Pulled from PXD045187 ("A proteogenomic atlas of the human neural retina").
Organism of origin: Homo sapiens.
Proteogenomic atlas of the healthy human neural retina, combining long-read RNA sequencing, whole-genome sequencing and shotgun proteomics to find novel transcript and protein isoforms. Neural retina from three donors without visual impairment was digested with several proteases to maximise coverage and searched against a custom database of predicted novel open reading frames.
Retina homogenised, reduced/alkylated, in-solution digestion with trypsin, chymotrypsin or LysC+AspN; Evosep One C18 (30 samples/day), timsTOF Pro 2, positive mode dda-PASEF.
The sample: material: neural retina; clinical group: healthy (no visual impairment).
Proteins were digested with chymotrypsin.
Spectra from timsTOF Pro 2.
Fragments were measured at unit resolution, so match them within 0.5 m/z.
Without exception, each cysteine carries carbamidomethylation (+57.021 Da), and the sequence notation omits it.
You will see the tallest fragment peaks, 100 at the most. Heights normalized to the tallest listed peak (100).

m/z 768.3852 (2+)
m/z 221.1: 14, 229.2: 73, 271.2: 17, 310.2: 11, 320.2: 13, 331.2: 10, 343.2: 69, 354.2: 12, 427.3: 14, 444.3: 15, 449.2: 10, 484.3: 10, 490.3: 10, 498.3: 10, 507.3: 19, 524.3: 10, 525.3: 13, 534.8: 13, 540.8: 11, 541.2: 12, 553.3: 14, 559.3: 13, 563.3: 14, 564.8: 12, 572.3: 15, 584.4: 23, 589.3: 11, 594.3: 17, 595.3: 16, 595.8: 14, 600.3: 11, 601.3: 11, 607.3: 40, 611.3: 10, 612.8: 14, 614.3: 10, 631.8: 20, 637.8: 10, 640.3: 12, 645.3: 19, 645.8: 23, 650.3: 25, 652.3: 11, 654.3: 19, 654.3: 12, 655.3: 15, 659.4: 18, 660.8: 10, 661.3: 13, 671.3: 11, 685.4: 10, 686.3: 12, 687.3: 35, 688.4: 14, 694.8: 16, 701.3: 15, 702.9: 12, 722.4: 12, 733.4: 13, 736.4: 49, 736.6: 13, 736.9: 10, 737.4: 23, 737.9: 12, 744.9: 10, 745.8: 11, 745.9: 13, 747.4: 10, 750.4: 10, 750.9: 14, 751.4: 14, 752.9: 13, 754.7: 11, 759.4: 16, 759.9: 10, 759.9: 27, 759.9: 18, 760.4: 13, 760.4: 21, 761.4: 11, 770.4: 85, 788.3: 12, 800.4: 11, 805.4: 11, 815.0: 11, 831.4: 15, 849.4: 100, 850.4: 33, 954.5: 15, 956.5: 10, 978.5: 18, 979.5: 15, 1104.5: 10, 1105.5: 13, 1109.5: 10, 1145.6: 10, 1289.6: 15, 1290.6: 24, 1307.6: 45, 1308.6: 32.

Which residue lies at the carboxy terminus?
L/I, leucine or isoleucine.

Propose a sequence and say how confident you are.
- LSKDYEIESQNPL, probability 0.99

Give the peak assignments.
229.2 -> y2+ +PL, 343.2 -> y3+ +N, 687.3 -> y6+ +ESQ, 800.4 -> y7+ +I, 444.3 -> b4+, 607.3 -> b5+ +Y, 736.4 -> b6+ +E, 849.4 -> b7+ +I, 978.5 -> b8+ +E, 1307.6 -> b11+ +SQN, 541.2 -> y5-NH3+, 427.3 -> b4-NH3+, 589.3 -> b5-H2O+, 831.4 -> b7-H2O+, 1290.6 -> b11-NH3+, 759.4 -> p-H2O++, 688.4 -> y6+ M+1, 850.4 -> b7+ M+1, 1308.6 -> b11+ M+1

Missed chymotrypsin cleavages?
Cleavage was missed after L1 and Y5, for a total of 2.

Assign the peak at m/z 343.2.
The identity of the m/z 343.2 peak is y3+: the last 3 residues (NPL), charge 1+.

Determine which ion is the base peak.
mz=849.4; ion=b7+; description=the first 7 residues (LSKDYEI), charge 1+

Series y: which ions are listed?
y2, y3, y6 and y7.